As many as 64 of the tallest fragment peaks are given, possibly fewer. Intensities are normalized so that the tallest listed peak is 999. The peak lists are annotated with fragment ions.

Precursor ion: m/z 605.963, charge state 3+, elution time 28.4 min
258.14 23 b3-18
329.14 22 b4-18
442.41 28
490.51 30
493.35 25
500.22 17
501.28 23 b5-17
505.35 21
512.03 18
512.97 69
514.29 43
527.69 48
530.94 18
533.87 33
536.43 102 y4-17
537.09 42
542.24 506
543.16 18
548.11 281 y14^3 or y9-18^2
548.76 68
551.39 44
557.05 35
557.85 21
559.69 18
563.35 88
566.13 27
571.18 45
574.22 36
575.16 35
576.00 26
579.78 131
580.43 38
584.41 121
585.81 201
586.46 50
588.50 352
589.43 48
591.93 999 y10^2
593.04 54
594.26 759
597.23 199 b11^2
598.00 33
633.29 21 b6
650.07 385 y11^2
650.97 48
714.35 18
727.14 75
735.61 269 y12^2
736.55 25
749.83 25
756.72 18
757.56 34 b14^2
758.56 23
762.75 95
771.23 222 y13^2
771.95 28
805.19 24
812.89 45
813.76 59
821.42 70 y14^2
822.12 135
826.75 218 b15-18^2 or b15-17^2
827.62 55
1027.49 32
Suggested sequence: SSTAK[+43.0058]DANDVC[+57.0215]AHIRK (prob. 0.90)
Modifications: carbamylation on K5 and carbamidomethylation on C11
Chemical formula: C72H122N26O27S
Intensity explained: 43%
Bond coverage: 7 of 15
Source protein: Triosephosphate isomerase (tpiA, P27876)

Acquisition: The sample material stems from Bacillus subtilis subsp. subtilis str. 168. Recorded for this sample: strain: 168 trp+; material: cells; extract: Lys-C digest; method: LTQ Orbitrap Elite, CID. Fragmentation was done with CID. Fragments were measured at unit resolution, so match them within 0.5 m/z.